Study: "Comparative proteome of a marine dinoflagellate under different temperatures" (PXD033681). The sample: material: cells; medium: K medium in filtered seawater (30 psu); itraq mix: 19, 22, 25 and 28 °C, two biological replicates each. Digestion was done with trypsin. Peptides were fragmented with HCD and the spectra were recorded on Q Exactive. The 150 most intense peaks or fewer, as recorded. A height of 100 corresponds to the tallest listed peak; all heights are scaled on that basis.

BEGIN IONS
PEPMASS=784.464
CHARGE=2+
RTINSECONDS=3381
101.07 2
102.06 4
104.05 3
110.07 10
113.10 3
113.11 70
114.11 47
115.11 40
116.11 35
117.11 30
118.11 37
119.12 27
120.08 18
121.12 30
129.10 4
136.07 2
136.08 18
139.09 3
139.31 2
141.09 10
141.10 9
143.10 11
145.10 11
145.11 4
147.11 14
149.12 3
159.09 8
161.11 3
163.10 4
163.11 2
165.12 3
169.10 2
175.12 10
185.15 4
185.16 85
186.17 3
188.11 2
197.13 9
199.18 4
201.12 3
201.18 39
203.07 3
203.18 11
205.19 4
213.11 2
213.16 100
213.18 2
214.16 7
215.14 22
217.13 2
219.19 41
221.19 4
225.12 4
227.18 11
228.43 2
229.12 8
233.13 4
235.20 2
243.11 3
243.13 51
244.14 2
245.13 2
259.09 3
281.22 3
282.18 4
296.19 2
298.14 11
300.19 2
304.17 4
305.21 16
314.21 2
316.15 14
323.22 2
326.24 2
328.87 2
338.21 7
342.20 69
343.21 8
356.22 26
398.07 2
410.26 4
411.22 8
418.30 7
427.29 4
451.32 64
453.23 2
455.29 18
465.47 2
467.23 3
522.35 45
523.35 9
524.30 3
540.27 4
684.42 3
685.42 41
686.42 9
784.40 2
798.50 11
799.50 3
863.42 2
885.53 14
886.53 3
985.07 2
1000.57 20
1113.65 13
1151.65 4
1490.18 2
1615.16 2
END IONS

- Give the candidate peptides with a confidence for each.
  VLELLDSLYAK[+304.2054]
Conf.: high

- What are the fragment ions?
  451.32 y1 +K[+304.2054], 522.35 y2 +A, 685.42 y3 +Y, 798.50 y4 +L, 885.53 y5 +S, 1000.57 y6 +D, 1113.65 y7 +L, 213.16 b2 +VL, 342.20 b3 +E, 455.29 b4 +L, 185.16 a2, 314.21 a3, 427.29 a4, 199.18 int. LL-28, 201.12 int. SL, 203.07 int. DS, 215.14 int. LE-28, 225.12 int. LE-18, 227.18 int. LL, 229.12 int. LD, 243.13 int. LE, 298.14 int. LDS-18, 316.15 int. LDS, 338.21 int. LEL-18, 356.22 int. LEL, 102.06 imm E, 136.08 imm Y, 305.21 whole tag, 113.11 reporter ion, 114.11 reporter ion, 115.11 reporter ion, 116.11 reporter ion, 117.11 reporter ion, 118.11 reporter ion, 119.12 reporter ion, 121.12 reporter ion, 186.17 a2 isotope, 214.16 b2 isotope, 244.14 int. LE isotope, 343.21 b3 isotope, 523.35 y2 isotope, 686.42 y3 isotope, 799.50 y4 isotope, 886.53 y5 isotope